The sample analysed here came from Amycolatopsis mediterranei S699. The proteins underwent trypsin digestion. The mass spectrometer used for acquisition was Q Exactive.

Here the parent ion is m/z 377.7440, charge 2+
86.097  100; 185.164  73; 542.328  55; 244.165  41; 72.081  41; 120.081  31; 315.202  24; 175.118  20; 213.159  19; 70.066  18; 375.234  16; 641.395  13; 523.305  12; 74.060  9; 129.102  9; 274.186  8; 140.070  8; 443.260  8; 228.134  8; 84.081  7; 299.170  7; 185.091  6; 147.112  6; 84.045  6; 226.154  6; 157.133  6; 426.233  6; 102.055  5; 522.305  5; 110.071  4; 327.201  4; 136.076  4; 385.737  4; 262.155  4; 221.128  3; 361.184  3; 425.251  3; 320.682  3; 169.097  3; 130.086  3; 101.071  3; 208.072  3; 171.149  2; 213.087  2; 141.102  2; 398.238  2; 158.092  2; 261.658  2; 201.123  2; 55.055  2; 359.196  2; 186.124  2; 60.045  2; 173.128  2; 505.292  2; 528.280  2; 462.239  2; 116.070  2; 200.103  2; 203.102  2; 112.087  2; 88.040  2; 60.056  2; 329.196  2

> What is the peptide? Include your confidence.
LVVQAPK [99%]

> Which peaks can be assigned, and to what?
70.066 (immonium P) | 72.081 (immonium V) | 84.045 (immonium Q-NH3) | 84.081 (immonium K-NH3) | 86.097 (immonium L/I) | 101.071 (immonium Q) | 129.102 (y1-H2O) | 130.086 (y1-NH3) | 141.102 (internal AP-CO) | 147.112 (y1) | 169.097 (internal AP) | 185.164 (a2) | 200.103 (internal QA) | 213.159 (b2) | 226.154 (y2-H2O) | 228.134 (internal VQ) | 244.165 (y2) | 299.170 (internal VQA) | 315.202 (y3) | 327.201 (internal VVQ) | 398.238 (internal VVQA) | 425.251 (y4-H2O) | 426.233 (y4-NH3) | 443.260 (y4) | 542.328 (y5) | 641.395 (y6)

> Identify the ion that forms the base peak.
The peak at m/z 86.097 is the ion immonium L/I, which here means the immonium ion of leucine or isoleucine.

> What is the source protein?
DUF4097 domain-containing protein (RAM_32345, A0A9R0P267), residues 106 to 112.

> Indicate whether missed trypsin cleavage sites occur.
Count: 0.